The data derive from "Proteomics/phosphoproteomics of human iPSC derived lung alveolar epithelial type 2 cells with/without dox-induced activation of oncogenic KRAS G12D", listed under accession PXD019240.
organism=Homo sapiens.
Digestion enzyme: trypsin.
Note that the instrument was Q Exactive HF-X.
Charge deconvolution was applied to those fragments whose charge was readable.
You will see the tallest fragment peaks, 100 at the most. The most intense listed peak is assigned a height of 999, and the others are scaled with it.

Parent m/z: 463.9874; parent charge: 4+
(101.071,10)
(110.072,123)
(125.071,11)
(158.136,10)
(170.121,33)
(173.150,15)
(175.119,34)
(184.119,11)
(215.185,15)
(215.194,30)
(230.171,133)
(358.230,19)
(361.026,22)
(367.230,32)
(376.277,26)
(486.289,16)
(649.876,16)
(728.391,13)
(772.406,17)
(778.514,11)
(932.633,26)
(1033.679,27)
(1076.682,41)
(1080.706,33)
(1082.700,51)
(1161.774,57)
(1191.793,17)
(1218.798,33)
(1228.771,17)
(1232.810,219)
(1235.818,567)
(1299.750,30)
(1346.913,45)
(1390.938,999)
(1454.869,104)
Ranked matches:
  (tmt)-HSTEM(ox)LHNLNQQR (90%)
Elemental formula: C73[13C]4H126N25[15N]O25S
Error: -0.4 ppm
Explained intensity: 13%
Backbone bonds with an ion: 3 of 12
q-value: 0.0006
Species: Homo sapiens
Measured neutral mass: 1851.920 Da
Stretches of unproven order: S2-H7, N8-Q12
Annotated peaks:
101.07 → Imm-Q
110.07 → Imm-H
175.12 → y1
184.12 → b1++
230.17 → intact tag
367.23 → b1
772.41 → y6